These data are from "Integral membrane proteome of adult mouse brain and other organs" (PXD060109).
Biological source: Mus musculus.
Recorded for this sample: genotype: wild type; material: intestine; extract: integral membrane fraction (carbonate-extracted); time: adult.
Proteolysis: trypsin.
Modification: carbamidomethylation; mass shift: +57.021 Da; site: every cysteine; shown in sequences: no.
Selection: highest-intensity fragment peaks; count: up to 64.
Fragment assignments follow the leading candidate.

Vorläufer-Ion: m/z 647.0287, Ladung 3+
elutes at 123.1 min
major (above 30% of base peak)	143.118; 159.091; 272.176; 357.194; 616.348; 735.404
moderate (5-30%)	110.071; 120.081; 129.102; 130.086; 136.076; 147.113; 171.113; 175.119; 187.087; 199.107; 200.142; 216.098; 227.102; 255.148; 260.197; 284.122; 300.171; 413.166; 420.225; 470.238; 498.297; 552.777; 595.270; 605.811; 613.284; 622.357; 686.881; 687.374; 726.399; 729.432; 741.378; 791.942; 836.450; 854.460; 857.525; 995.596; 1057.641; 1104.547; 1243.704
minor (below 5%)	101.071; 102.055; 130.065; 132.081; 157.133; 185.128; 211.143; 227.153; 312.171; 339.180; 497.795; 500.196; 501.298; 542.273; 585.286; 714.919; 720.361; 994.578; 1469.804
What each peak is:
147.11: y1 +K
260.20: y2 +I
420.23: y3 +C
616.35: y5 +PV
729.43: y6 +I
857.53: y7 +K
1057.64: y9 +SI
1243.70: y11 +GE
622.36: y11^2
686.88: y12^2 +E
1469.80: y13 +P
735.40: y13^2
791.94: y14^2 +I
171.11: b2 +GI
357.19: b3 +W
129.10: y1-H2O
130.09: y1-NH3
726.40: y13-H2O^2
339.18: b3-H2O
143.12: a2
199.11: internal PE-CO
211.14: internal IP
227.10: internal PE
272.18: internal IW-CO
284.12: internal PEG
300.17: internal IW
413.17: internal PEGE
500.20: internal PEGES
613.28: internal PEGESI
102.06: immonium E
159.09: immonium W
Possible peptides:
1. GIWIPEGESIKIPVCIK [near certain, 99%]
Modifications: only the fixed ones; Calculated mass: 1938.0649 Da; Explained intensity: 72%; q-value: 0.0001; Protein: Receptor tyrosine-protein kinase erbB-3 (Erbb3, Q61526); Location: 724-740; Precursor neutral mass: 1938.064 Da; Order not shown by the fragments: G1-I2, G7-E8, S9-I10, P13-V14